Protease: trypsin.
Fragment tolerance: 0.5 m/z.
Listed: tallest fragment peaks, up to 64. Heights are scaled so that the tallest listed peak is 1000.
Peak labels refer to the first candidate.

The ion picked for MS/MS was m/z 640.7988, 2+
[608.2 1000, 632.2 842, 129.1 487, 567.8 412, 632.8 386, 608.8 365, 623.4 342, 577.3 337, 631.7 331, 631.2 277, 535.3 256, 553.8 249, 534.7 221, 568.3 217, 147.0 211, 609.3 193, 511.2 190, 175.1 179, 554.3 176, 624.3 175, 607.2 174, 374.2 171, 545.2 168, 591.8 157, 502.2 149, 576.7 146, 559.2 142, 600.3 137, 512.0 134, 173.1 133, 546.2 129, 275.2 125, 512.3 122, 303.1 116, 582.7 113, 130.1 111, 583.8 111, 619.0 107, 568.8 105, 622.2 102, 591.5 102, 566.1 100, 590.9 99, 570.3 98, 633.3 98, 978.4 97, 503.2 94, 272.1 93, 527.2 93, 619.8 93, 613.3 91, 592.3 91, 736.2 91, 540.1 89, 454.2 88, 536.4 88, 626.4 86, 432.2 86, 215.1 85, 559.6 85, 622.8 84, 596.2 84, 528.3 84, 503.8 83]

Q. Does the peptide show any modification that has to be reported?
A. Yes (carbamidomethylation on C9).

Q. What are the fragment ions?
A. 607.2 (y5); 736.2 (y6 +E); 553.8 (y9++ +QEL); 175.1 (b2 +SS); 432.2 (b4 +QE); 545.2 (b5 +L); 567.8 (b10++); 129.1 (y1-H2O); 527.2 (b5-H2O); 275.2 (a3); 147.0 (y1 or a2); 303.1 (y2 or b3); 978.4 (y8 or b9); 632.2 (precursor-H2O++)

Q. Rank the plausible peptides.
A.
#1 SSQELEGSC[Carbamidomethyl]RK	99%

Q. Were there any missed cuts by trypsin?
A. Missed cleavage count: 1; located after R10.

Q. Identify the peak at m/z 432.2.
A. The signal at m/z 432.2 is annotated b4: the first 4 residues (SSQE), charge 1+.

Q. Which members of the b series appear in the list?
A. b2, b4, b5 and b10.

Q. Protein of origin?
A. Integrin beta-2 (ITGB2, P05107), residues 489 to 499.